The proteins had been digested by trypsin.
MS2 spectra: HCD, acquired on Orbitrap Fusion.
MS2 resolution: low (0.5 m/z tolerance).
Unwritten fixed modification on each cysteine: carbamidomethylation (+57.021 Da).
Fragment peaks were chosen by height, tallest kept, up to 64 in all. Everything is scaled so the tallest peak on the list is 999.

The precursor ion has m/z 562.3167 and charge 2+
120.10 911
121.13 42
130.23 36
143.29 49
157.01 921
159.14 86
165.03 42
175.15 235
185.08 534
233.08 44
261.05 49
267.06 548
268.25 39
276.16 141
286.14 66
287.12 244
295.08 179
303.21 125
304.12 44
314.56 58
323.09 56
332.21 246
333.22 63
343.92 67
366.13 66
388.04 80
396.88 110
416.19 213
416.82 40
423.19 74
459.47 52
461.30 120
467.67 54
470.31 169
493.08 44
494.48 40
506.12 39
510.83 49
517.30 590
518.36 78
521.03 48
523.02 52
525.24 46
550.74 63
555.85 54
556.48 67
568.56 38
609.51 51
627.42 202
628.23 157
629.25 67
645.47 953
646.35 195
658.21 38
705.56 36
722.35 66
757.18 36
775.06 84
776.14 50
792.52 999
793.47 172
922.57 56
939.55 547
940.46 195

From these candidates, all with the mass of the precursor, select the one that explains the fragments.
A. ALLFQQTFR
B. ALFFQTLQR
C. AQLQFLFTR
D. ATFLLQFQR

Answer: B
The counts of b and y ions that match are 6 for A, 12 for B, 4 for C and 2 for D.

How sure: 99%
Peak labels: imm(F) at 120.10, a_2 or y_1-H2O at 157.01, y_1 at 175.15, b_2 at 185.08, y_2-NH3 at 286.14, y_2 at 303.21, b_3 at 332.21, y_6^2 at 396.88, y_3 at 416.19, b_4-H2O at 461.30, y_7^2 at 470.31, y_4 at 517.30, y_4+i at 518.36, y_5-H2O at 627.42, y_5 at 645.47, y_5+i at 646.35, y_6 at 792.52, y_6+i at 793.47, y_7-NH3 at 922.57, y_7 at 939.55, y_7+i at 940.46